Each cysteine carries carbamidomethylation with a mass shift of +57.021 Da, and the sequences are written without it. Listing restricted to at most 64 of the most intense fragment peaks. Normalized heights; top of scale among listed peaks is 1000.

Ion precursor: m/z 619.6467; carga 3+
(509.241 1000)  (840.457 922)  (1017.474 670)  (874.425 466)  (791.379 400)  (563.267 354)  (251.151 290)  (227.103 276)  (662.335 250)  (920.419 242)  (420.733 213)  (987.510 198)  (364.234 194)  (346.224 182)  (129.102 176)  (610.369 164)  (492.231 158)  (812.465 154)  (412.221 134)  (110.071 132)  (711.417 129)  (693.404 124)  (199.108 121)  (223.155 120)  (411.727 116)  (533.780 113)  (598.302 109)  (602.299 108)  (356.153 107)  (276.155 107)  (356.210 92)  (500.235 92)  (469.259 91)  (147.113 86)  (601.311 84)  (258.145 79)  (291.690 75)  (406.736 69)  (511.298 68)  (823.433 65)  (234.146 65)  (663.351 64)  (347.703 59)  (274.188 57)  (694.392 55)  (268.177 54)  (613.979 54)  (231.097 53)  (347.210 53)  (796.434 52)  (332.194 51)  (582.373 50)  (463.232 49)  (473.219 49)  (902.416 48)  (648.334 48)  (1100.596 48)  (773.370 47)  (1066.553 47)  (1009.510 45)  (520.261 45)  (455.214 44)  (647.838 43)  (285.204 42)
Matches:
1) KRPEVTEPEEVASEEK (confidence 0.99)
Modified residues: none | Elemental formula: C78H129N21O31 | Calculated monoisotopic mass: 1855.9163 Da | Precursor mass error: +1.0 ppm | Share of listed intensity explained: 73% | Cleavages seen: 12 of 15 | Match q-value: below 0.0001 | Source protein: Monocarboxylate transporter 4 (Slc16a3, P57787) | Organism: Mus musculus | Precursor neutral mass: 1855.918 Da | Residues whose order the peaks leave open: K1-R2, P3-E4, S13-E14
Peak annotations:
- y9(2+), 509.241
- b7, 840.457
- y9, 1017.474
- y7, 791.379
- y5, 563.267
- int PE, 227.103
- y6, 662.335
- y8, 920.419
- b7(2+), 420.733
- y1-H2O, 129.102
- b5, 610.369
- y4, 492.231
- a7, 812.465
- b7-NH3(2+), 412.221
- b6, 711.417
- b6-H2O, 693.404
- int PE-CO, 199.108
- b7-H2O(2+), 411.727
- b9(2+), 533.780
- b10(2+), 598.302
- y2, 276.155
- b6(2+), 356.210
- y9-H2O(2+), 500.235
- b8(2+), 469.259
- y1, 147.113
- y2-H2O, 258.145
- b4, 511.298
- b7-NH3, 823.433
- b6-NH3, 694.392
- b2-NH3, 268.177
- int TE, 231.097
- b6-H2O(2+), 347.210
- a5, 582.373
- y8-H2O, 902.416
- b11(2+) M+1, 648.334
- y7-H2O, 773.370
- b9, 1066.553
- int PEEV, 455.214
- b11(2+), 647.838
- b2, 285.204
Probable second peptide in the scan: HLIPAANTGESK, charge 2, m/z 619.33; its peaks: y2 234.146, b2 251.151, b3 364.234, y9 874.425, y10 987.510, y11 1100.596

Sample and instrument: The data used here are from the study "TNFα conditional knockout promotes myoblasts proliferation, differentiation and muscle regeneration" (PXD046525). Species sampled: Mus musculus. Proteolysis was carried out with trypsin. Acquisition: HCD on Orbitrap Exploris 480.